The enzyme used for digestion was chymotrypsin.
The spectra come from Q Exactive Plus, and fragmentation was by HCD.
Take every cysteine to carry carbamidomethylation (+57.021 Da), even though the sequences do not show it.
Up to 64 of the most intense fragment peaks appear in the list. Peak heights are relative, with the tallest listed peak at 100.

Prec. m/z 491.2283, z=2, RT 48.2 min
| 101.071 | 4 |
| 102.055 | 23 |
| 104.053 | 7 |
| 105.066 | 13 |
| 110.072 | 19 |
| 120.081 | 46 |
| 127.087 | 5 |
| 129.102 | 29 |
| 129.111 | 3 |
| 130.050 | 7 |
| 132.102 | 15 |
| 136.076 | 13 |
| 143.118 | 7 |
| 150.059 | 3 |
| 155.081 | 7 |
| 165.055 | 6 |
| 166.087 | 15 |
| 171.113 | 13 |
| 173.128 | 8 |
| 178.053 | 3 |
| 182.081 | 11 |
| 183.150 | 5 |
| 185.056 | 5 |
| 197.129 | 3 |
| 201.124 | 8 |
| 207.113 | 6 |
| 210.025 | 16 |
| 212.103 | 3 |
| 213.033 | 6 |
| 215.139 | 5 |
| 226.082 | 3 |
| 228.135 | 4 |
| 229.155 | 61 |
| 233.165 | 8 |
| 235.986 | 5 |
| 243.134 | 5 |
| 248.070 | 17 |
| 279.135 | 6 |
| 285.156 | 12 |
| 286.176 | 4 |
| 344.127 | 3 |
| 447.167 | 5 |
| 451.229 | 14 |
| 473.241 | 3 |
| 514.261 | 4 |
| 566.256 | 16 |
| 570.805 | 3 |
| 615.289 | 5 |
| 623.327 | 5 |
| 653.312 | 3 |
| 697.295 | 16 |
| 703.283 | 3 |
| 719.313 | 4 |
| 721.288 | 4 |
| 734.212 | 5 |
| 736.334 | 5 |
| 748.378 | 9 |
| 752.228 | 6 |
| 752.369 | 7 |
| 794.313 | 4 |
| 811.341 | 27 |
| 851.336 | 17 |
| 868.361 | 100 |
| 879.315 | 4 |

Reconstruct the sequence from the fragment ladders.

For the precursor at m/z 491.2283 in charge state 2+, the neutral mass is 980.442 Da.

y ladder (C-terminus first), start = water + proton (19.018):
y1 166.087: +147.069 = F
y3 451.229: +285.142 = a gap consistent with E + R, or V + W
y4 566.256: +115.027 = D
y5 697.295: +131.039 = M
y6 811.341: +114.046 = N
y7 868.361: +57.020 = G
From the last y ion up to MH+: 113.09 = L/I

Starting from a proton (1.007), the b series reads from the N-terminus:
b2 171.113: +170.106 = a gap consistent with A + V, or G + L/I
b3 285.156: +114.043 = N

These singly charged ions give only part of the sequence: LGNMD<285.142>F. L = Leu or Ile.

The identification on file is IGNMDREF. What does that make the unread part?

RE weighs 285.144, for the gap of 285.142.
Its calculated mass is 980.439 Da, and the precursor gives 980.442.

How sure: near certain, 99%
Fragment annotation:
mz,ion
102.055,imm E
104.053,imm M
120.081,imm F
143.118,a(2)
166.087,y(1)
171.113,b(2)
285.156,b(3)
451.229,y(3)
566.256,y(4)
697.295,y(5)
794.313,y(6)-NH3
811.341,y(6)
851.336,y(7)-NH3
868.361,y(7)